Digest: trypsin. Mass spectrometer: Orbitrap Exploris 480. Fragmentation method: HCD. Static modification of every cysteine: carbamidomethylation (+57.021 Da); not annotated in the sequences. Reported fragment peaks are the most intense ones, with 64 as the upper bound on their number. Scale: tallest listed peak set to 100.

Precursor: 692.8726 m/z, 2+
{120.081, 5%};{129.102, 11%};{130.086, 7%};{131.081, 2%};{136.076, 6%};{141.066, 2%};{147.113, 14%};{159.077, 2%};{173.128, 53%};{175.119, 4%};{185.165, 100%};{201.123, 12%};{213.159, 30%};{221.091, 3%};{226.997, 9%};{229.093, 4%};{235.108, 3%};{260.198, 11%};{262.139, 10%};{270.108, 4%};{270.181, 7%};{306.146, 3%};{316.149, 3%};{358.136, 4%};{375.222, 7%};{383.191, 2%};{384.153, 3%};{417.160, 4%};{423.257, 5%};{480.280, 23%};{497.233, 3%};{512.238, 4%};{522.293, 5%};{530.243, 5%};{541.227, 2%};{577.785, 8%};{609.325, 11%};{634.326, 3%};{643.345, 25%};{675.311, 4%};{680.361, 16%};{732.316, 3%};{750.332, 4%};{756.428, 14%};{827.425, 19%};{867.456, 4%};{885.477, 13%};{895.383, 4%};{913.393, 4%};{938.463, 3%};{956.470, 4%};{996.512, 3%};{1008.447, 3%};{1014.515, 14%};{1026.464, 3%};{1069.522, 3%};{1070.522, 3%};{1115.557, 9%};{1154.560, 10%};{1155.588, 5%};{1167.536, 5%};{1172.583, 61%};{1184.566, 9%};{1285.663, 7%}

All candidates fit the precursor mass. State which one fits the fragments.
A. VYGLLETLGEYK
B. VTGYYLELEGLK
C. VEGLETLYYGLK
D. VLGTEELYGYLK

Best fit: D
Ion matches (b and y): 4 for A, 5 for B, 6 for C and 13 for D.

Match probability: 99%
Peak identities: y(1) 147.113 | y(2) 260.198 | y(3) 423.257 | y(4) 480.280 | y(5) 643.345 | y(6) 756.428 | y(7) 885.477 | y(8) 1014.515 | y(9) 1115.557 | y(10) 1172.583 | y(11) 1285.663 | b(2) 213.159 | b(3) 270.181 | y(1)-H2O 129.102 | y(1)-NH3 130.086 | y(7)-H2O 867.456 | y(8)-H2O 996.512 | y(10)-H2O 1154.560 | y(10)-H2O++ 577.785 | y(11)-H2O++ 634.326 | a(2) 185.165 | int GT-CO 131.081 | int GT-H2O 141.066 | int GT 159.077 | int YG 221.091 | int YGY 384.153 | int GTEE 417.160 | Imm-Y 136.076